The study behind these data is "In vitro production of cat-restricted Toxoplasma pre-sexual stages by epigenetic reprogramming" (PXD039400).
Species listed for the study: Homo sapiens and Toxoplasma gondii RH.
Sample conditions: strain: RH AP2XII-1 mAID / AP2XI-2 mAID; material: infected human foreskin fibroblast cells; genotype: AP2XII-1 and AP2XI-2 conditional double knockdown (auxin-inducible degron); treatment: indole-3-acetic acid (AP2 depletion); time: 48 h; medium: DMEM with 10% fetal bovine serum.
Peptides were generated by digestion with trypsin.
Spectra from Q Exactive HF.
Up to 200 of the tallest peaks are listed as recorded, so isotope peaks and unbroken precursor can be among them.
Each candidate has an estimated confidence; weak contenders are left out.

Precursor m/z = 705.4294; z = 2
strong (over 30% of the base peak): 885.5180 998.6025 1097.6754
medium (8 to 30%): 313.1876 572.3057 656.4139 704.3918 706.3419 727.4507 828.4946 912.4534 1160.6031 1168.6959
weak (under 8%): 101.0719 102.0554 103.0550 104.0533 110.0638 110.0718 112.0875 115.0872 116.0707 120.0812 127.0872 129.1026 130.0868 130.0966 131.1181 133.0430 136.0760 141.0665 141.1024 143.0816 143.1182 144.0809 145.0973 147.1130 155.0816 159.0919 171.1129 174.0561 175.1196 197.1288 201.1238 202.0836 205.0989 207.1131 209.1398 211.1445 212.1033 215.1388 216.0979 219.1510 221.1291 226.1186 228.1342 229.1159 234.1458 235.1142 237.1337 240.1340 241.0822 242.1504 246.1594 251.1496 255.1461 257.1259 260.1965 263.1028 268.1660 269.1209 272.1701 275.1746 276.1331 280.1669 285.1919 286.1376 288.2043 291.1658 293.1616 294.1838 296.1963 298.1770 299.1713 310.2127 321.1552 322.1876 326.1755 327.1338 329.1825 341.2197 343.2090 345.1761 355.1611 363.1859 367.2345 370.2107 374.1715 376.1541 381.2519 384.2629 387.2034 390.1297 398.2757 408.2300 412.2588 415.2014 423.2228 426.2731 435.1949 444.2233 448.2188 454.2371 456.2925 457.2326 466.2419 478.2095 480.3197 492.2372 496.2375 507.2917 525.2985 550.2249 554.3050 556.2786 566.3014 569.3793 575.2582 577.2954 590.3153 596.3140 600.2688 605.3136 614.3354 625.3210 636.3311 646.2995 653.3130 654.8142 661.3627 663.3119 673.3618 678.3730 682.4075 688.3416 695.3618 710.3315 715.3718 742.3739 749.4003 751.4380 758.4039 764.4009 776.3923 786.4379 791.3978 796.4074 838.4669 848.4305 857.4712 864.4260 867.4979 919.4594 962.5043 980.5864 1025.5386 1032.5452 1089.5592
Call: GALAVLGTASLLAPR
P(correct): 0.99
Not ruled out: none
Mods: none | Monoisotopic mass: 1408.8402 Da | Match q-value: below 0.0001 | Protein: Glutathione s-transferase, n-terminal domain containing protein (BN1205_107480, B9PZA9) | Taxon: Toxoplasma gondii | Observed mass: 1408.844 Da | Order taken from the database: G1-L3
Peaks accounted for: 101.0719 -> a2; 112.0875 -> imm R-17; 143.1182 -> internal AV-28; 171.1129 -> internal AV; 175.1196 -> y1; 201.1238 -> internal SL; 242.1504 -> b3; 255.1461 -> y2-17; 272.1701 -> y2; 285.1919 -> a4; 313.1876 -> b4; 341.2197 -> internal AVLG; 343.2090 -> y3; 384.2629 -> a5; 412.2588 -> b5; 456.2925 -> y4; 569.3793 -> y5; 656.4139 -> y6; 727.4507 -> y7; 828.4946 -> y8; 867.4979 -> y9-18; 885.5180 -> y9; 980.5864 -> y10-18; 998.6025 -> y10; 1097.6754 -> y11; 1168.6959 -> y12